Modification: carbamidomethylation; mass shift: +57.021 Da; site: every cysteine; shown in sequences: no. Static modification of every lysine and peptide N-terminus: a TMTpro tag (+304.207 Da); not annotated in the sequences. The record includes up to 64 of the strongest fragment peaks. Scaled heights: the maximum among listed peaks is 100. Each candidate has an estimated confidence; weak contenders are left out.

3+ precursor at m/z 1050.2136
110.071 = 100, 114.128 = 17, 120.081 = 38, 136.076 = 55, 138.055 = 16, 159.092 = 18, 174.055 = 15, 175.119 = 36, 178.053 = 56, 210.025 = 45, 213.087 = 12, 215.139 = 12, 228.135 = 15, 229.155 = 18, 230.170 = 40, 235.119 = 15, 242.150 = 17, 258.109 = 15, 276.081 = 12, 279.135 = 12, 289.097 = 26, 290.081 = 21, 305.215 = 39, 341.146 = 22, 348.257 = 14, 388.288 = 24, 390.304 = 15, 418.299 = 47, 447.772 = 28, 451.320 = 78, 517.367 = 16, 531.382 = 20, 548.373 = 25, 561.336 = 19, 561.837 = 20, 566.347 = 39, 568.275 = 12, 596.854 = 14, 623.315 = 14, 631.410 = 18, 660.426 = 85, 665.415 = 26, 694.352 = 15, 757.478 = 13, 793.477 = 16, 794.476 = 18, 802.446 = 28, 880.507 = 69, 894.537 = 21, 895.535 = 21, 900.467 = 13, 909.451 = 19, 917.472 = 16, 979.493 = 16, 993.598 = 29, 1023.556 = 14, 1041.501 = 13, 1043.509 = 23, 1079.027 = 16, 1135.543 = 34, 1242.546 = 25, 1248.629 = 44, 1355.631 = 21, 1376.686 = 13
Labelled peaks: 451.320 (y1 +K); 566.347 (y2 +D); 665.415 (y3 +V); 793.477 (y4 +Q); 880.507 (y5 +S); 418.299 (b1 +L); 531.382 (b2 +I); 660.426 (b3 +E); 757.478 (b4 +P); 894.537 (b5 +H); 447.772 (b5²⁺); 993.598 (b6 +V); 561.336 (b7²⁺ +Q); 596.854 (b8²⁺ +A); 390.304 (a1); 110.071 (immonium H); 159.092 (immonium W); 305.215 (tag ion); 561.837 (b7²⁺ isotope); 895.535 (b5 isotope)
Best match: LIEPHVQASNSCWEEAISQVDK (0.99)
Theoretical neutral mass: 3147.6156 Da
Precursor error: +1.1 ppm
Bonds covered: 13 of 21
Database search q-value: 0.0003
Protein match: Vezatin (Vezt, Q3ZK22)
Location: 477-498
Protein's organism: Mus musculus
Residues the ladder does not order: S9-I17

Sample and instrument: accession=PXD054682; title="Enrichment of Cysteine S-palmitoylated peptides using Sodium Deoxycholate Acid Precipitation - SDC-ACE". Species in the dataset: Acyrthosiphon pisum and Mus musculus. The protein sample was treated with trypsin for digestion. The method of fragmentation was HCD.